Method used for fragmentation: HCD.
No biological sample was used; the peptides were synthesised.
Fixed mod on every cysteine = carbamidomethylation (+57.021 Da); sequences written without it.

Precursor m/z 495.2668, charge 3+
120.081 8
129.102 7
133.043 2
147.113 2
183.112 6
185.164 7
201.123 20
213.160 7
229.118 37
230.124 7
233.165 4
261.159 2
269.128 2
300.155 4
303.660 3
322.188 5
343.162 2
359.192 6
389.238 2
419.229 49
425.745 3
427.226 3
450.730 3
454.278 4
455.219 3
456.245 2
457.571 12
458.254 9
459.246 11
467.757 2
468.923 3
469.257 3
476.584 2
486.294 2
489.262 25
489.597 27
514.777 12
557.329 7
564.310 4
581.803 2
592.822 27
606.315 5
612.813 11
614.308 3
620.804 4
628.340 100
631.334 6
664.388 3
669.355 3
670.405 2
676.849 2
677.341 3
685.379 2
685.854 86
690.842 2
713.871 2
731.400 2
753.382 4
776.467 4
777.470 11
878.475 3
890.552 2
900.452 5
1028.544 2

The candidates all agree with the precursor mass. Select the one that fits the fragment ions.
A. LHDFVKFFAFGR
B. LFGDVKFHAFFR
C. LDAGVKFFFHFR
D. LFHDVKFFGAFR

Answer: C, LDAGVKFFFHFR.

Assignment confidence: 99%
Identified fragments: immonium F = 120.081 | a2 = 201.123 | b2 = 229.118 | y3^2+ = 230.124 | b3 = 300.155 | y4^2+ = 303.660 | y2 = 322.188 | internal DAGV = 343.162 | y10^3+ = 419.229 | y6^2+ = 450.730 | b5 = 456.245 | y11^3+ = 457.571 | y3 = 459.246 | precursor-18^3+ = 489.262 | precursor-18^3+ 13C = 489.597 | y7^2+ = 514.777 | y8^2+ = 564.310 | b10^2+ = 581.803 | y9^2+ = 592.822 | y4 = 606.315 | y10^2+ = 628.340 | y11-18^2+ = 676.849 | y11-17^2+ = 677.341 | y11^2+ = 685.854 | y5 = 753.382 | b8 = 878.475 | y6 = 900.452 | y7 = 1028.544